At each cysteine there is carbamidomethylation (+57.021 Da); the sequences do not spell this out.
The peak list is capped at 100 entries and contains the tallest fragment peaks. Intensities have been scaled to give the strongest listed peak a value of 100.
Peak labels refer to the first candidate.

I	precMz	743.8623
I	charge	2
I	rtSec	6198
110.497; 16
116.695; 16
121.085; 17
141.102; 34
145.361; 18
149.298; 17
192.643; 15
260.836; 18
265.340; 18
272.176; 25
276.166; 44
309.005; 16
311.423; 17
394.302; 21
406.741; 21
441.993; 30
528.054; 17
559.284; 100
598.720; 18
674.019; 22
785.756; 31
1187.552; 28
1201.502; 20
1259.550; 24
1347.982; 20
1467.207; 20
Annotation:
- a2+, 272.176
- y2+, 276.166
- y5+, 559.284
- y11+, 1187.552
Leading candidate: LWDDGIIDPADTR, probability 90%
PTMs: none
Theoretical neutral mass: 1485.7100 Da
Explained intensity: 31%
Cleavages seen: 3 of 12
Source protein: Methylcrotonoyl-CoA carboxylase beta chain, mitochondrial (MCCC2, A0A671XJV2)
Protein positions: 527-539
Neutral mass: 1485.710 Da
Stretches of unproven order: L1-W2, D3-D8, P9-D11, T12-R13

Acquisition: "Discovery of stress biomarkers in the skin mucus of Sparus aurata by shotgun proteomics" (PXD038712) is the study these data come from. The sample comes from Sparus aurata. Experimental condition: material: skin mucus; treatment: hypoxia. Digestion: trypsin. Mass spectrometer: Q Exactive.